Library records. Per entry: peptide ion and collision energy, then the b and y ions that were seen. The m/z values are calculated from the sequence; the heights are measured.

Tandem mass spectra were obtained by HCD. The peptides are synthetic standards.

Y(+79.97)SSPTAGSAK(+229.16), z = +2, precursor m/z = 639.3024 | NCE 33
pic 331.069 intensité 12 "b2" | pic 376.276 intensité 32 "y1" | pic 382.229 intensité 4 "y6^2+" | pic 418.101 intensité 13 "b3" | pic 430.756 intensité 100 "y7^2+"
pic 447.313 intensité 24 "y2" | pic 474.272 intensité 18 "y8^2+" | pic 534.345 intensité 22 "y3" | pic 591.366 intensité 94 "y4" | pic 616.201 intensité 3 "b5"
pic 662.403 intensité 54 "y5" | pic 687.239 intensité 3 "b6" | pic 763.451 intensité 22 "y6" | pic 860.504 intensité 21 "y7" | pic 947.536 intensité 3 "y8"

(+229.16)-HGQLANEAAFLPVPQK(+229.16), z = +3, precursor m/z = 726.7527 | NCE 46
pic 184.118 intensité 2 "b1^2+" | pic 212.629 intensité 1 "b2^2+" | pic 276.658 intensité 70 "b3^2+" | pic 301.197 intensité 16 "y3^2+" | pic 333.200 intensité 71 "b4^2+"
pic 367.229 intensité 31 "b1" | pic 368.719 intensité 32 "b5^2+" | pic 376.276 intensité 75 "y1" | pic 424.251 intensité 19 "b2" | pic 425.740 intensité 42 "b6^2+"
pic 490.262 intensité 40 "b7^2+" | pic 504.334 intensité 35 "y2" | pic 525.780 intensité 5 "b8^2+" | pic 552.309 intensité 91 "b3" | pic 601.387 intensité 100 "y3"
pic 665.393 intensité 35 "b4" | pic 700.456 intensité 5 "y4" | pic 736.430 intensité 32 "b5" | pic 797.508 intensité 7 "y5" | pic 850.473 intensité 14 "b6"
pic 979.516 intensité 7 "b7" | pic 1050.553 intensité 5 "b8" | pic 1121.590 intensité 3 "b9"

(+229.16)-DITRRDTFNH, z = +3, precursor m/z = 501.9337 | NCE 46
pic 156.077 intensité 100 "y1" | pic 270.120 intensité 7 "y2" | pic 345.197 intensité 58 "b1" | pic 358.219 intensité 6 "b4^2+" | pic 436.269 intensité 5 "b5^2+"
pic 458.281 intensité 19 "b2" | pic 493.783 intensité 3 "b6^2+" | pic 544.307 intensité 2 "b7^2+" | pic 559.329 intensité 9 "b3" | pic 715.430 intensité 3 "b4"

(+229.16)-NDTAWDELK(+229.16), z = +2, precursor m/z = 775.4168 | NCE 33
pic 344.213 intensité 27 "b1" | pic 376.276 intensité 65 "y1" | pic 459.240 intensité 100 "b2" | pic 489.360 intensité 42 "y2" | pic 560.288 intensité 29 "b3"
pic 618.402 intensité 70 "y3" | pic 631.325 intensité 35 "b4" | pic 733.429 intensité 26 "y4" | pic 817.404 intensité 14 "b5" | pic 919.509 intensité 20 "y5"
pic 932.431 intensité 47 "b6" | pic 990.546 intensité 13 "y6" | pic 1061.474 intensité 19 "b7" | pic 1091.593 intensité 24 "y7" | pic 1174.558 intensité 10 "b8"
pic 1206.620 intensité 7 "y8"

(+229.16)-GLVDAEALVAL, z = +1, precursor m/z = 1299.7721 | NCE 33
pic 287.192 intensité 6 "b1" | pic 400.276 intensité 17 "b2" | pic 499.344 intensité 21 "b3" | pic 614.371 intensité 70 "b4" | pic 685.408 intensité 21 "b5"
pic 814.451 intensité 66 "b6" | pic 885.488 intensité 100 "b7" | pic 998.572 intensité 94 "b8" | pic 1097.640 intensité 55 "b9" | pic 1168.677 intensité 20 "b10"

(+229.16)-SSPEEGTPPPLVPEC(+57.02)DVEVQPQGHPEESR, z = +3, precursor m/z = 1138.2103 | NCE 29
pic 175.119 intensité 5 "y1" | pic 262.151 intensité 5 "y2" | pic 317.202 intensité 3 "b1" | pic 391.194 intensité 4 "y3" | pic 404.234 intensité 7 "b2"
pic 518.744 intensité 10 "y9^2+" | pic 617.289 intensité 34 "y5" | pic 630.330 intensité 6 "b4" | pic 632.307 intensité 2 "y11^2+" | pic 746.363 intensité 4 "y13^2+"
pic 754.348 intensité 4 "y6" | pic 759.372 intensité 8 "b5" | pic 811.369 intensité 10 "y7" | pic 816.394 intensité 11 "b6" | pic 917.441 intensité 100 "b7"
pic 939.428 intensité 2 "y8" | pic 996.939 intensité 16 "y17^2+" | pic 1014.494 intensité 4 "b8" | pic 1036.481 intensité 53 "y9" | pic 1046.474 intensité 3 "y18^2+"
pic 1111.547 intensité 3 "b9" | pic 1164.539 intensité 13 "y10" | pic 1200.068 intensité 4 "y21^2+" | pic 1248.595 intensité 10 "y22^2+" | pic 1263.608 intensité 12 "y11"
pic 1321.684 intensité 11 "b11" | pic 1392.650 intensité 10 "y12" | pic 1420.752 intensité 35 "b12" | pic 1491.719 intensité 6 "y13" | pic 1766.776 intensité 3 "y15"
pic 1992.872 intensité 18 "y17"

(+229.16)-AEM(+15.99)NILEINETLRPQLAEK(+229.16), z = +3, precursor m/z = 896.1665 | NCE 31
pic 376.276 intensité 33 "y1" | pic 642.896 intensité 67 "y9^2+" | pic 820.980 intensité 67 "y12^2+" | pic 885.502 intensité 33 "y13^2+" | pic 886.974 intensité 33 "b13^2+"
pic 914.551 intensité 100 "y6" | pic 942.044 intensité 100 "y14^2+" | pic 1046.539 intensité 33 "b7" | pic 1055.607 intensité 33 "y16^2+"

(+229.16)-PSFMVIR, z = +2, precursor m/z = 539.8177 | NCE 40
pic 175.119 intensité 100 "y1" | pic 288.203 intensité 7 "y2" | pic 387.271 intensité 4 "y3" | pic 414.255 intensité 11 "b2" | pic 518.312 intensité 5 "y4"
pic 561.323 intensité 47 "b3" | pic 665.380 intensité 9 "y5" | pic 692.364 intensité 76 "b4" | pic 752.412 intensité 10 "y6" | pic 791.432 intensité 43 "b5"